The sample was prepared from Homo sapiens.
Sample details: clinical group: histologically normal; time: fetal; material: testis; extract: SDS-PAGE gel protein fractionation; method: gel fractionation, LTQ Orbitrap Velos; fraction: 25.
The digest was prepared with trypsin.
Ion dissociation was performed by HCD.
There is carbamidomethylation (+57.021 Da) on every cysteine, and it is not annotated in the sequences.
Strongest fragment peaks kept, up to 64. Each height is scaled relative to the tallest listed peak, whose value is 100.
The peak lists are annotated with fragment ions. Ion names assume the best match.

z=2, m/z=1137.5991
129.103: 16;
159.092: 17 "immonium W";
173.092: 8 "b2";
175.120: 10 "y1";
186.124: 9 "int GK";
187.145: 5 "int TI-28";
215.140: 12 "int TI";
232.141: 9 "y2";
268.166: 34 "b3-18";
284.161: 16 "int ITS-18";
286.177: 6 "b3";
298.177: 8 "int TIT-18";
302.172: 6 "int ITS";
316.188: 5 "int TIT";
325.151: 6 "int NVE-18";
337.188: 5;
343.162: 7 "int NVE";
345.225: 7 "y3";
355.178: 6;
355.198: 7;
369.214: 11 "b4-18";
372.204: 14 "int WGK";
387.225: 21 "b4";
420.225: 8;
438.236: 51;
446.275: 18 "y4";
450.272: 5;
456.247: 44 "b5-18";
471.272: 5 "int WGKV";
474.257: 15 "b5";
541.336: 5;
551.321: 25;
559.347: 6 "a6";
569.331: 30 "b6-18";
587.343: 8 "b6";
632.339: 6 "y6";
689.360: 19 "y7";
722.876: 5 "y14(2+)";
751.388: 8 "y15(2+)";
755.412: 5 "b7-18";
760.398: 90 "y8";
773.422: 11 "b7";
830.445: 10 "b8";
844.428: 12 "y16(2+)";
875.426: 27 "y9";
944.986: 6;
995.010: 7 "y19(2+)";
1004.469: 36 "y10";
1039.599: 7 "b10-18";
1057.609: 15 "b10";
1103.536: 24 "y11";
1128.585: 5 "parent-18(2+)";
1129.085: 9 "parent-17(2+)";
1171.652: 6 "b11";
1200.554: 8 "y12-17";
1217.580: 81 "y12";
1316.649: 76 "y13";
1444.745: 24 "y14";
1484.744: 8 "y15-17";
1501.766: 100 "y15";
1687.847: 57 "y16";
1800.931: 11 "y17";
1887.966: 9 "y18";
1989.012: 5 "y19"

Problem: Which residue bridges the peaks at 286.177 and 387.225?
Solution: Peak-to-peak difference 101.048; matches threonine (T), residue mass 101.048.

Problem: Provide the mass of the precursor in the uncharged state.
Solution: Evaluating 2 × (m/z − 1.00728) gives 2273.184 Da.

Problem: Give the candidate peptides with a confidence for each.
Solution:
1. ATITSLWGKVNVEDAGGETLGR - 99%

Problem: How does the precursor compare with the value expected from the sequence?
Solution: Compared with the calculated m/z (1137.5899), the error amounts to +8.1 ppm.

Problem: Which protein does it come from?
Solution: Hemoglobin subunit gamma-2 (HBG2, P69892), residues 10 to 31 (not unique: other genes encoding it, 1).

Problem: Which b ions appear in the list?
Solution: b2, b3, b4, b5, b6, b7, b8, b10 and b11.

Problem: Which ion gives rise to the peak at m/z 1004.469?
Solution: Ion: y10. m/z: 1004.469. Corresponds to the last 10 residues (EDAGGETLGR), charge 1+.